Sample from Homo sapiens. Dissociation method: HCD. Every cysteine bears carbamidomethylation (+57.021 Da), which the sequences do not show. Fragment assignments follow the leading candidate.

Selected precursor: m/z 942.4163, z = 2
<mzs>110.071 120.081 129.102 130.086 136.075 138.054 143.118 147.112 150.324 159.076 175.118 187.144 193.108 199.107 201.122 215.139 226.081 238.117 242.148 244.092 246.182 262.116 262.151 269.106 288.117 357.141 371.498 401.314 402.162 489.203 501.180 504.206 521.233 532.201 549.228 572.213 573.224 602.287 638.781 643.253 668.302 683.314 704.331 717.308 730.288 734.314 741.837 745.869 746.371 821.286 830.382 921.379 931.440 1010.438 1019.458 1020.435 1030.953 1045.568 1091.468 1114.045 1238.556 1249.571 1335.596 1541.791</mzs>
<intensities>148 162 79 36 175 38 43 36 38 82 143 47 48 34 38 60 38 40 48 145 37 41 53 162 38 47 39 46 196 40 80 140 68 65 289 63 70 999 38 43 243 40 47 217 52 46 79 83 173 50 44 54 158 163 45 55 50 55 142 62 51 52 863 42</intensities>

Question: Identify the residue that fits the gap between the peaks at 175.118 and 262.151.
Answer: The interval measures 87.033 and matches serine (S), residue mass 87.032.

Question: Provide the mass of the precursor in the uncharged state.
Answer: Subtract 1.00728 from the m/z and multiply the result by 2: 1882.818 Da.

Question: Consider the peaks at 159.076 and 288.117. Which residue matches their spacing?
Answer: They sit 129.041 apart, and that matches glutamate (E) (residue mass 129.043).

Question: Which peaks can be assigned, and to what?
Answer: {"175.118": "y1 +R", "262.151": "y2 +S", "602.287": "y5 +PNE", "717.308": "y6 +D", "931.440": "y8 +TI", "1091.468": "y9 +C", "1238.556": "y10 +F", "1335.596": "y11 +P", "668.302": "y11^2+", "741.837": "y12^2+ +F", "159.076": "b2 +SA", "288.117": "b3 +E", "402.162": "b4 +N", "549.228": "b5 +F", "532.201": "b5-NH3", "521.233": "a5", "187.144": "internal-TI-CO", "215.139": "internal-TI", "226.081": "internal-EN-H2O", "244.092": "internal-EN", "262.116": "internal-NF", "734.314": "internal-PFCTID", "120.081": "F immonium"}

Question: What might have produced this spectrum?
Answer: SAENFPFCTIDPNESR [99%]

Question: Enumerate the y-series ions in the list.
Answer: y1, y2, y5, y6, y8, y9, y10, y11 and y12.

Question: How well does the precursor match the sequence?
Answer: From the calculated m/z, 942.4151, an error of +1.3 ppm follows.

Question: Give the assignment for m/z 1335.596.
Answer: The peak at m/z 1335.596 is assigned to y11, which represents the last 11 residues (PFCTIDPNESR), charge 1+.

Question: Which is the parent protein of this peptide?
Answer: Obg-like ATPase 1 (OLA1, Q9NTK5), residues 48 to 63.